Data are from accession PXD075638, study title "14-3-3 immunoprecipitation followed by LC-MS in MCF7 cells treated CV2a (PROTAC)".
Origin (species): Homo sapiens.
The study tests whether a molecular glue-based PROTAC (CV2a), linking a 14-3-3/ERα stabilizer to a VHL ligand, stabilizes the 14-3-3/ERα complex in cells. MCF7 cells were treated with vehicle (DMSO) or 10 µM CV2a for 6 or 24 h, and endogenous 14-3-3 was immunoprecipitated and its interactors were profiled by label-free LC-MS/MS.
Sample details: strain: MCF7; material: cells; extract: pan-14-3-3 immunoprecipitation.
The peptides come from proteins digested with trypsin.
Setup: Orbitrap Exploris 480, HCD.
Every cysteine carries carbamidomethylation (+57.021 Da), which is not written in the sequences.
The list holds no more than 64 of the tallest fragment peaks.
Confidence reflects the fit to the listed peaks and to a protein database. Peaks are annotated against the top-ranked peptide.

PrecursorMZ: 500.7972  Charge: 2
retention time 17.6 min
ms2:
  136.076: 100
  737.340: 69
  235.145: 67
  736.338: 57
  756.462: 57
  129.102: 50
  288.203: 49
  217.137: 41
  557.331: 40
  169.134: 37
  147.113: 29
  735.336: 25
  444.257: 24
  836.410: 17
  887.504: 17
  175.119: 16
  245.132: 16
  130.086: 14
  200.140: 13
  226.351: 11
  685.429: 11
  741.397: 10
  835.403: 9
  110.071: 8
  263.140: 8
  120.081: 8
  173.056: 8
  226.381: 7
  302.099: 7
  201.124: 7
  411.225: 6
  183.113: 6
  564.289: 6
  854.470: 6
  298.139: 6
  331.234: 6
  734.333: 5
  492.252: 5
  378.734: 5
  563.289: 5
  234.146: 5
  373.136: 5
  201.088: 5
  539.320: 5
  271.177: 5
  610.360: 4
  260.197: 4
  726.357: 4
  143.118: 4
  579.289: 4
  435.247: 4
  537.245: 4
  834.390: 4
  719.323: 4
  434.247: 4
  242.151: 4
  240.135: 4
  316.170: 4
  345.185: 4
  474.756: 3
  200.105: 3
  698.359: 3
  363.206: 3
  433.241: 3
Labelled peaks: y1-H2O at 129.10 | y1-NH3 at 130.09 | y1 at 147.11 | a2 at 217.14 | b2 at 245.13 | y2 at 260.20 | int(PEA) at 298.14 | b3 at 316.17 | y3 at 331.23 | y7++ at 378.73 | int(PEAL) at 411.23 | y8-H2O++ at 435.25 | y5-H2O at 539.32 | y5 at 557.33 | y6 at 685.43 | b7 at 741.40 | y7 at 756.46 | y8 at 887.50
Assignment: LMAKPEALK
Posterior probability: 0.99
Theoretical neutral mass: 999.5787 Da; Mass error: +1.2 ppm; From protein: MICAL-like protein 2 (MICALL2, Q8IY33); Residues: 821-829; Protein's organism: Homo sapiens; Precursor neutral mass: 999.580 Da; Residues whose order the peaks leave open: P5-E6